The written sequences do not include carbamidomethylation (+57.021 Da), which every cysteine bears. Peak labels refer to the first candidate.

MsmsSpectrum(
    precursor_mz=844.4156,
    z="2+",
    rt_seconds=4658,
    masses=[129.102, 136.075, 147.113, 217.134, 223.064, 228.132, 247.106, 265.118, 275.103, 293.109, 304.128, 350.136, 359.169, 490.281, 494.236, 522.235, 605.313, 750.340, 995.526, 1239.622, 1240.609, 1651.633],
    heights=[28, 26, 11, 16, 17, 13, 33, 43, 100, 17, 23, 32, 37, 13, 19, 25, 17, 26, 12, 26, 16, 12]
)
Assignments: y1-H2O+ 129.102, immonium Y 136.075, y1+ 147.113, a2+ 265.118, b2-H2O+ 275.103, b2+ 293.109, b3+ 350.136, internal-PFN 359.169, y4+ 490.281, internal-PFNY 522.235, y5+ 605.313, internal-PFNYID 750.340, y10+ 1239.622
Likeliest peptide: EYGVPFNYIDITEK [probable]
Modifications: none; Theoretical neutral mass: 1686.8141 Da; Intensity explained: 71%; Protein: Ribonucleoside-diphosphate reductase (nrdE, A0A0H2ZNG8); Observed mass: 1686.817 Da

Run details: Organisms in this study: Streptococcus pneumoniae TIGR4 and Streptococcus pneumoniae D39. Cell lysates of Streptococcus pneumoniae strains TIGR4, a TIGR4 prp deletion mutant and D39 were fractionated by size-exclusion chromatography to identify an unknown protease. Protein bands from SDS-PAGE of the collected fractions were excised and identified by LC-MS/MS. Recorded for this sample: strain: TIGR4; genotype: wild type; material: cell lysate; extract: size-exclusion fractions 4-5, >10 kDa, SDS-PAGE band. Digestion of the proteins employed trypsin. The instrument was Q Exactive HF.